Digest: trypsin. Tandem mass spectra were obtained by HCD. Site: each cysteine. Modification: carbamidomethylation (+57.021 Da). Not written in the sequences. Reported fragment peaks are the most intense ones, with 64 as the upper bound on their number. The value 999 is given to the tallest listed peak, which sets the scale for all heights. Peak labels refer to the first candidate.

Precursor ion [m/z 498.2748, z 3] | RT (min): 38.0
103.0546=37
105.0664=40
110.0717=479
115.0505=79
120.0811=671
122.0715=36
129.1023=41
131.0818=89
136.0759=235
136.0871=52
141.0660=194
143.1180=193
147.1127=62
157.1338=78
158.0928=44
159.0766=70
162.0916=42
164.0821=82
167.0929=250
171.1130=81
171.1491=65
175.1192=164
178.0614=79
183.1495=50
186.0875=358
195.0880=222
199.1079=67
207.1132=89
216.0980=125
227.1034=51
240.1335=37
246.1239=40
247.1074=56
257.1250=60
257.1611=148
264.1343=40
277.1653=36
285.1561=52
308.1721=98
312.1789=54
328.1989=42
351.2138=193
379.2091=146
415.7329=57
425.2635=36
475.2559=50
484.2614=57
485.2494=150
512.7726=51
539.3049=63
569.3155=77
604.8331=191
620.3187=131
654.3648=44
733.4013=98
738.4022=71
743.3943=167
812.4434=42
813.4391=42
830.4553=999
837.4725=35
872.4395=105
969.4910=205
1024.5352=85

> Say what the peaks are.
175.1192 -> y1 | 620.3187 -> y6 | 733.4013 -> y7 | 830.4553 -> y8 | 415.7329 -> y8^2 | 484.2614 -> y9^2 | 1024.5352 -> y10 | 512.7726 -> y10^2 | 569.3155 -> y11^2 | 604.8331 -> y12^2 | 654.3648 -> y13^2 | 115.0505 -> b2 | 186.0875 -> b3 | 285.1561 -> b4 | 328.1989 -> y3-NH3 | 812.4434 -> y8-H2O | 475.2559 -> y9-H2O^2 | 158.0928 -> a3 | 257.1611 -> a4 | 308.1721 -> int(IGH) | 379.2091 -> int(AIGH) | 110.0717 -> imm H

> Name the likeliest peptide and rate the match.
GGAVAIGHPLGMSGLR
How sure: 99%
Likely interfering peptide: FSQYPEGFNLHR (3+), giving 312.1789 -> y2 | 425.2635 -> y3 | 539.3049 -> y4 | 743.3943 -> y6 | 872.4395 -> y7 | 969.4910 -> y8